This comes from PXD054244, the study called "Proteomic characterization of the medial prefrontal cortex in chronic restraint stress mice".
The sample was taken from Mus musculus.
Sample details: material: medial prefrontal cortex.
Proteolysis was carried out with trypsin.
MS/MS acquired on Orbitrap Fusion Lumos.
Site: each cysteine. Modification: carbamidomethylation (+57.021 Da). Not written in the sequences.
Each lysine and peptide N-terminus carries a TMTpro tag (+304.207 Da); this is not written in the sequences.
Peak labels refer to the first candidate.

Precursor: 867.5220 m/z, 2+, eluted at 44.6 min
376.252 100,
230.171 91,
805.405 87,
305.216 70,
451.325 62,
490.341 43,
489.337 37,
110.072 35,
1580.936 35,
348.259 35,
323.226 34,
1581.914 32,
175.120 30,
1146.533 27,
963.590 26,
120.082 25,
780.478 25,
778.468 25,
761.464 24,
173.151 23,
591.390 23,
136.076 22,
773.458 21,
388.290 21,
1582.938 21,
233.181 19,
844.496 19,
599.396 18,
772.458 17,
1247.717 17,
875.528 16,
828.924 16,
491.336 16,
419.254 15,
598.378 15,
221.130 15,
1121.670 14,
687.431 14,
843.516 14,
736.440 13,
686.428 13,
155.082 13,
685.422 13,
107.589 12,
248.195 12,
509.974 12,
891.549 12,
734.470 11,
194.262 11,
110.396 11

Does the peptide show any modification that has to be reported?
No, none to report.

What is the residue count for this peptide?
11 amino acid residues.

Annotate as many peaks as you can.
{"120.082": "Imm-F", "305.216": "cleaved tag", "348.259": "a1+", "376.252": "b1+", "451.325": "y1+", "489.337": "b2+", "685.422": "y3+", "772.458": "y4+", "778.468": "b5+", "891.549": "b6+"}

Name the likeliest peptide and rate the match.
1) AITSTLASSFK | firm, 99%

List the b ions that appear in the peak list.
b1, b2, b5 and b6.

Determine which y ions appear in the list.
y1, y3 and y4.

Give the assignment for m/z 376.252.
The peak at m/z 376.252 belongs to b1+, i.e. the first residue (A), charge 1+.

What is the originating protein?
Glutamate receptor ionotropic, NMDA 1 (Grin1, P35438), residues 882 to 892.